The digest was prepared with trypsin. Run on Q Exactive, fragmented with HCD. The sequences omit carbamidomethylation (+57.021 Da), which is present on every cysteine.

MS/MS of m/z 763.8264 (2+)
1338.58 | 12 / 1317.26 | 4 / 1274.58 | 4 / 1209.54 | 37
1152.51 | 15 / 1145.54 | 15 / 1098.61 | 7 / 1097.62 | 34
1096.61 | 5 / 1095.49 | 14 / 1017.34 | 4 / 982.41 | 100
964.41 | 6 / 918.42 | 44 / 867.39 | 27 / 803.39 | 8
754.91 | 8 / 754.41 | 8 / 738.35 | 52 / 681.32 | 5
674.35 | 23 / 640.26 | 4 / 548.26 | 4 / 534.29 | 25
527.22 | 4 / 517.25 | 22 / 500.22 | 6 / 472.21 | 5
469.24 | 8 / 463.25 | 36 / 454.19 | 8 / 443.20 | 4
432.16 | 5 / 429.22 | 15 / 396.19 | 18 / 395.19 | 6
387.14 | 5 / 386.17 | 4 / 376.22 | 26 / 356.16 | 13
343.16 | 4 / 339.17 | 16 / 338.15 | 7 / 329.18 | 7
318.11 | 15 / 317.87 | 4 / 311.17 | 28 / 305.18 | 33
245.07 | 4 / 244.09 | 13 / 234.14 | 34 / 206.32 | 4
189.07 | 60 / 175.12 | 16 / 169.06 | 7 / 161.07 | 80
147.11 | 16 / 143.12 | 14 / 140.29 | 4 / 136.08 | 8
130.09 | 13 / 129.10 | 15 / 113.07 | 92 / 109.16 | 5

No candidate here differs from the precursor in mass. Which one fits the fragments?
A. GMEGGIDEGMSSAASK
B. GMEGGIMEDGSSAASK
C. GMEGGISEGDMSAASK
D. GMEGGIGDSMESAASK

Chosen: A (GMEGGIDEGMSSAASK).

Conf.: 99%
Peak annotations: 147.11 y1, 234.14 y2, 305.18 y3, 376.22 y4, 463.25 y5, 681.32 y7, 738.35 y8, 867.39 y9, 982.41 y10, 1095.49 y11, 1152.51 y12, 1209.54 y13, 1338.58 y14, 189.07 b2, 318.11 b3, 432.16 b5, 129.10 y1-H2O, 130.09 y1-NH3, 964.41 y10-H2O, 161.07 a2, 244.09 internal-EGG, 343.16 internal-GGID